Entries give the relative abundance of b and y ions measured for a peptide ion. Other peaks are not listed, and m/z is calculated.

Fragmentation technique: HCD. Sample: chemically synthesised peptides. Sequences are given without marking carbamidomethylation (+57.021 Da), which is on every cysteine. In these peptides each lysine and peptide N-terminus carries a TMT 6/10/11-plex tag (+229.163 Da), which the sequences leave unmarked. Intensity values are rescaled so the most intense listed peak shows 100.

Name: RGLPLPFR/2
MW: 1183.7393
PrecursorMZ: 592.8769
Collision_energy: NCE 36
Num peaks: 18
175.119 100 y(1)+
322.187 2 y(2)+
327.218 5 b(4)++
383.760 15 b(5)++
386.271 20 b(1)+
419.240 13 y(3)+
432.287 23 b(6)++
443.293 4 b(2)+
505.821 17 b(7)++
532.324 2 y(4)+
556.377 11 b(3)+
629.377 18 y(5)+
653.430 4 b(4)+
742.461 6 y(6)+
766.514 31 b(5)+
799.482 45 y(7)+
863.566 3 b(6)+
1010.635 41 b(7)+

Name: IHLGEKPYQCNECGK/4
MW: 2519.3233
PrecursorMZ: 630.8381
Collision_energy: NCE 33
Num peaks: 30
240.660 3 b(2)++
297.168 8 y(3)++
297.202 3 b(3)++
325.713 5 b(4)++
343.254 9 b(1)+
376.276 10 y(1)+
379.578 25 b(6)+++
390.234 8 b(5)++
411.929 5 b(7)+++
433.297 70 y(2)+
466.283 10 b(8)+++
480.313 22 b(2)+
508.969 21 b(9)+++
562.313 8 b(10)+++
568.863 100 b(6)++
593.328 54 y(3)+
600.327 11 b(11)+++
617.390 4 b(7)++
643.342 17 b(12)+++
650.419 1 b(4)+
692.813 3 y(9)++
698.921 22 b(8)++
722.370 15 y(4)+
762.951 28 b(9)++
779.461 4 b(5)+
836.413 8 y(5)+
842.966 5 b(10)++
899.987 7 b(11)++
964.509 6 b(12)++
996.444 4 y(6)+

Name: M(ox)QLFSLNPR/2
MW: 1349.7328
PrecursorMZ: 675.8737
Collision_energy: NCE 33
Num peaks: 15
175.119 43 y(1)+
272.172 100 y(2)+
377.206 32 b(1)+
386.215 17 y(3)+
499.299 19 y(4)+
505.264 21 b(2)+
586.331 30 y(5)+
618.348 26 b(3)+
733.399 47 y(6)+
765.417 13 b(4)+
846.483 30 y(7)+
852.449 21 b(5)+
965.533 9 b(6)+
974.542 47 y(8)+
1079.576 19 b(7)+

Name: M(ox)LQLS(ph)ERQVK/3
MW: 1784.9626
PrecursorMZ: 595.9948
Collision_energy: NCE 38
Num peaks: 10
302.205 2 y(3)++
376.276 100 y(1)+
377.206 17 b(1)+
380.256 82 y(4)++
444.777 70 y(5)++
475.344 54 y(2)+
490.290 19 b(2)+
603.403 54 y(3)+
618.348 13 b(3)+
731.432 7 b(4)+